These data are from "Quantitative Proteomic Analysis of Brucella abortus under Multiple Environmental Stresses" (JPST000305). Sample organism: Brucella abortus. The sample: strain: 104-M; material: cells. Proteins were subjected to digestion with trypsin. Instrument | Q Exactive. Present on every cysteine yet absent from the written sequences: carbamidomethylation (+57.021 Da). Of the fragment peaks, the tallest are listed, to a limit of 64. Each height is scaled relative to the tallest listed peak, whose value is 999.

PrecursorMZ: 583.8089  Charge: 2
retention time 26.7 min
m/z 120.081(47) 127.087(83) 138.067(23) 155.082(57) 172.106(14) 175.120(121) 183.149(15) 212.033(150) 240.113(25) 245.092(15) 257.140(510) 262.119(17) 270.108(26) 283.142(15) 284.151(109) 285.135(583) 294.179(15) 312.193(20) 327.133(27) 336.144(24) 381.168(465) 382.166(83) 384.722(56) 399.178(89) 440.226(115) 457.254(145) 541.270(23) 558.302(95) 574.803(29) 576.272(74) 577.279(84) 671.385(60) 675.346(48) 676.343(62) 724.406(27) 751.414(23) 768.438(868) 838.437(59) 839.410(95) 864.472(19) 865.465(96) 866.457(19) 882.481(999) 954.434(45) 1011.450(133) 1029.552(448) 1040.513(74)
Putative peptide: HFNPITPGQR
Match confidence: almost certain
Modified residues: none | Explained intensity: 79% | Protein: Large ribosomal subunit protein uL2 (rplB, Q57CR1) | Location: 5-14 | Species: Brucella abortus | Neutral mass: 1165.603 Da
Ion assignments: 175.120 (y1); 457.254 (y4); 558.302 (y5); 671.385 (y6); 768.438 (y7); 384.722 (y7^2); 882.481 (y8); 1029.552 (y9); 285.135 (b2); 399.178 (b3); 440.226 (y4-NH3); 541.270 (y5-NH3); 751.414 (y7-NH3); 864.472 (y8-H2O); 381.168 (b3-H2O); 257.140 (a2); 574.803 (precursor-H2O^2); 127.087 (PG-CO internal); 155.082 (PG internal); 262.119 (FN internal); 283.142 (PGQ internal); 294.179 (PIT-H2O internal); 312.193 (PIT internal); 120.081 (F immonium)